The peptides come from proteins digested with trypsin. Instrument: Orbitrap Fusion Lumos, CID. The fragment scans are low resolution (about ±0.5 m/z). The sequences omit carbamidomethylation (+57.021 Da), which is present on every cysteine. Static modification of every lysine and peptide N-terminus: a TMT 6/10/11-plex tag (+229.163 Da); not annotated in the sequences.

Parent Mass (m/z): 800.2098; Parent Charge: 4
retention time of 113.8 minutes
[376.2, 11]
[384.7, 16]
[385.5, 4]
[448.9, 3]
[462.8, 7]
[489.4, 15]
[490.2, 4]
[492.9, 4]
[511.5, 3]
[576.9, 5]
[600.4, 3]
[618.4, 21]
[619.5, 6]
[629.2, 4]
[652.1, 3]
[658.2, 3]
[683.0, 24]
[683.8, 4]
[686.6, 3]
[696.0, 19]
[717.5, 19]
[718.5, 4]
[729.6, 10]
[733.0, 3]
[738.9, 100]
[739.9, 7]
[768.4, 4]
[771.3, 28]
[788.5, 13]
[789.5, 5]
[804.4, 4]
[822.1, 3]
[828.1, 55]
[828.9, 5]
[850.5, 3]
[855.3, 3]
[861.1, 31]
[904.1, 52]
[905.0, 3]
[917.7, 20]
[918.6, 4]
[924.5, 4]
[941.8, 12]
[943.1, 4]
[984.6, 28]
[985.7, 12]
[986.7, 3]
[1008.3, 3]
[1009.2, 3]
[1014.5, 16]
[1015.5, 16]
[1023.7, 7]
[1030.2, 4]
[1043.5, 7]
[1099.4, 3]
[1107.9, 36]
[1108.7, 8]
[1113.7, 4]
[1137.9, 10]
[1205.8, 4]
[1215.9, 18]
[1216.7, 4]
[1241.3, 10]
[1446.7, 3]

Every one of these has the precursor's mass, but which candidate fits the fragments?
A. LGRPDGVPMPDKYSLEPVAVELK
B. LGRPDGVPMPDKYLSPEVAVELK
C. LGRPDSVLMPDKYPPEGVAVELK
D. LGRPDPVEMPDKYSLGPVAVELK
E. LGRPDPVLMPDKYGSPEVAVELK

LGRPDGVPMPDKYSLEPVAVELK (A). Looking at matched b and y ions, we get 35 for A, 31 for B, 18 for C, 22 for D and 21 for E.

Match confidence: 99%
Labelled peaks:
376.2 y1
384.7 b5 2+
462.8 b7 2+
489.4 y2
490.2 y2 13C
492.9 y7 2+
511.5 b8 2+
576.9 b9 2+
600.4 y3-H2O
618.4 y3
619.5 y3 13C
683.0 b11 2+ or y14 3+
696.0 b15 3+
717.5 y4
718.5 y4 13C
738.9 y11 2+
768.4 b5
771.3 b17 3+
788.5 y5
789.5 y5 13C
828.1 b19 3+
861.1 b20 3+
904.1 b21 3+
917.7 y12 2+
924.5 b7
941.8 b22 3+
943.1 b13 2+
984.6 y7
985.7 y7 13C
1023.7 y14 2+
1107.9 b16 2+
1113.7 y8
1137.9 y16 2+
1205.8 b18 2+
1215.9 y18 2+
1241.3 b19 2+